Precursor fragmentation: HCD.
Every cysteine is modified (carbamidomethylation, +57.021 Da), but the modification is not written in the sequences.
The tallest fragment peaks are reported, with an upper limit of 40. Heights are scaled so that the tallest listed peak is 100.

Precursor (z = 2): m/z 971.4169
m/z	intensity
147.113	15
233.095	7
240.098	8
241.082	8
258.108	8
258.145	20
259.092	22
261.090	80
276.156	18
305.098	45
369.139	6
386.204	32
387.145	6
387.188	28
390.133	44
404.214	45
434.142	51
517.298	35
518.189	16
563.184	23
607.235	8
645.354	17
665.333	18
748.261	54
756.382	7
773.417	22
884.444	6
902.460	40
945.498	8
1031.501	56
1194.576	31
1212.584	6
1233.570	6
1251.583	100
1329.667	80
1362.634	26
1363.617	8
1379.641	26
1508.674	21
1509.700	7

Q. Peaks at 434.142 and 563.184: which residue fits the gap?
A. For a gap of 129.042, the match is glutamate (E), with residue mass 129.043.

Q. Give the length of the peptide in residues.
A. 15 amino acid residues.

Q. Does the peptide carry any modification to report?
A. Yes. What should be reported: acetylation on the N-terminus.

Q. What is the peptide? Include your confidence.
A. (ac)-MMEEQGYEEQQIQEK, firm

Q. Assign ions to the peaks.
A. 147.113 y1 | 233.095 ME-28 internal | 240.098 EQ-18 internal | 241.082 EE-18 internal | 258.108 EQ internal | 258.145 y2-18 | 259.092 EE internal | 261.090 ME internal | 276.156 y2 | 305.098 b2 | 386.204 y3-18 | 387.188 y3-17 | 390.133 MEE internal | 404.214 y3 | 434.142 b3 | 517.298 y4 | 518.189 MEEQ internal | 563.184 b4 | 645.354 y5 | 748.261 b6 | 756.382 y6-17 | 773.417 y6 | 884.444 y7-18 | 902.460 y7 | 1031.501 y8 | 1194.576 y9 | 1233.570 y10-18 | 1251.583 y10 | 1379.641 y11 | 1508.674 y12

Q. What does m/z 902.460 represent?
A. The identity of the m/z 902.460 peak is y7: the last 7 residues (EQQIQEK), charge 1+.

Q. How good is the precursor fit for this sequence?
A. Theoretical m/z = 971.4139, thus error = +3.1 ppm.

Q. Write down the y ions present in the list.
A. y1, y2, y3, y4, y5, y6, y7, y8, y9, y10, y11 and y12.

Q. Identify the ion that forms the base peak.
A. The peak at m/z 1251.583 is the ion y10, which here means the last 10 residues (GYEEQQIQEK), charge 1+.